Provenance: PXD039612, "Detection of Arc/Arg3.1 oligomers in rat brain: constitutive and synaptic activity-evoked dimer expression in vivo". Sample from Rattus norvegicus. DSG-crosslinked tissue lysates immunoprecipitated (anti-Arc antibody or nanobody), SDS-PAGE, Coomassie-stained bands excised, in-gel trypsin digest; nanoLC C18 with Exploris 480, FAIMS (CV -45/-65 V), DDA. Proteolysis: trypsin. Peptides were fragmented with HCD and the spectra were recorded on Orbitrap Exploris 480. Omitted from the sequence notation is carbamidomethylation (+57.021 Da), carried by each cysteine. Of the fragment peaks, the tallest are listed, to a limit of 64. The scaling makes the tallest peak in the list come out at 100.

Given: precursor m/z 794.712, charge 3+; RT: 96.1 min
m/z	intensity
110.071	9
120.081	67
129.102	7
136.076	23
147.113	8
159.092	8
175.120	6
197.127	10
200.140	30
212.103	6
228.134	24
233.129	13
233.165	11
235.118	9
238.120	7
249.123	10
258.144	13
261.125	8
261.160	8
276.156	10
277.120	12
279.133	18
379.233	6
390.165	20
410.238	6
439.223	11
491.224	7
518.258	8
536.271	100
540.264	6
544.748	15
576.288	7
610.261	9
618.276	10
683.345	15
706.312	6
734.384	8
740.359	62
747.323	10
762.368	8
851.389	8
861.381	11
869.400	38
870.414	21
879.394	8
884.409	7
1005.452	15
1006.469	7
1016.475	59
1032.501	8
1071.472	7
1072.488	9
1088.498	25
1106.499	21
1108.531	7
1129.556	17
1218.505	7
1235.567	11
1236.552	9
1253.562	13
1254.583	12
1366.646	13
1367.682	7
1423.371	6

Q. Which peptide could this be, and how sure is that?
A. NLNPHWNETFLFEGFPYEK
Assignment confidence: 99%

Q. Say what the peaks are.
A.
m/z 110.071: immonium H
m/z 120.081: immonium F
m/z 129.102: y1-H2O
m/z 136.076: immonium Y
m/z 147.113: y1
m/z 159.092: immonium W
m/z 200.140: a2
m/z 212.103: internal-NP
m/z 228.134: b2
m/z 233.129: internal-PY-CO
m/z 233.165: internal-FL-CO
m/z 235.118: internal-PH
m/z 249.123: internal-TF
m/z 258.144: y2-H2O
m/z 261.125: internal-PY
m/z 261.160: internal-FL
m/z 276.156: y2
m/z 277.120: internal-FE
m/z 390.165: internal-PYE
m/z 518.258: y4-H2O
m/z 536.271: y4
m/z 544.748: b9-H2O(2+)
m/z 576.288: b5
m/z 683.345: y5
m/z 740.359: y6
m/z 762.368: b6
m/z 851.389: y7-H2O
m/z 869.400: y7
m/z 1005.452: b8
m/z 1016.475: y8
m/z 1088.498: b9-H2O
m/z 1106.499: b9
m/z 1129.556: y9
m/z 1235.567: b10-H2O
m/z 1236.552: b10-NH3
m/z 1253.562: b10
m/z 1366.646: b11